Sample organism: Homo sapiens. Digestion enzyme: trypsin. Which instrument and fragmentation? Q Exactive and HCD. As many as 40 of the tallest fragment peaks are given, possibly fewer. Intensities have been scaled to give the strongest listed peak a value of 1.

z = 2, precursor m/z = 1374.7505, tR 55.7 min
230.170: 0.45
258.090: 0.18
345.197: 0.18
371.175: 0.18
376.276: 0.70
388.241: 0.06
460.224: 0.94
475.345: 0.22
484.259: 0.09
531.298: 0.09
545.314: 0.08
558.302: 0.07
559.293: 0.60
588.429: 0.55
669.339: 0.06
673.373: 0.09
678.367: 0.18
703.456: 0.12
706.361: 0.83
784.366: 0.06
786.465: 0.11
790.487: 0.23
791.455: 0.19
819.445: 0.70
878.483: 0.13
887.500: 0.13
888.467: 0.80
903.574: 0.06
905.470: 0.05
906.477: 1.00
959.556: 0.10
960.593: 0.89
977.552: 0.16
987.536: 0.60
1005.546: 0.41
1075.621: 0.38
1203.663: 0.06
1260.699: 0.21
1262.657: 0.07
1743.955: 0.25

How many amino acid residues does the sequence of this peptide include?
It has 21 residues.

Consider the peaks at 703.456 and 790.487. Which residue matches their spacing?
They sit 87.031 apart, and that matches serine (S) (residue mass 87.032).

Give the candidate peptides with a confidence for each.
1) (tmt)-DDVFLSVPC(cam)ILGQN(deam)GISDLVK(tmt) | very strong, 99%

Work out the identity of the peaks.
  906.477 b6
  460.224 b2
  960.593 y7
  706.361 b4
  888.467 b6-H2O
  819.445 b5
  376.276 y1
  987.536 b7-H2O
  559.293 b3
  588.429 y3
  230.170 tag ion
  1005.546 b7
  1075.621 y8
  1743.955 y14
  790.487 y5
  475.345 y2
  1260.699 y10
  791.455 a5
  371.175 int PC(cam)I
  678.367 a4
  258.090 int PC(cam)
  345.197 b1
  977.552 a7
  878.483 a6
  703.456 y4
  531.298 a3
  484.259 int PC(cam)IL
  903.574 y6
  669.339 int PC(cam)ILGQ

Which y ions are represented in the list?
y1, y2, y3, y4, y5, y6, y7, y8, y10 and y14.

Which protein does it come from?
L-lactate dehydrogenase A chain (LDHA, P00338), residues 285 to 305.

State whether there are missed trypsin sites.
No site was missed.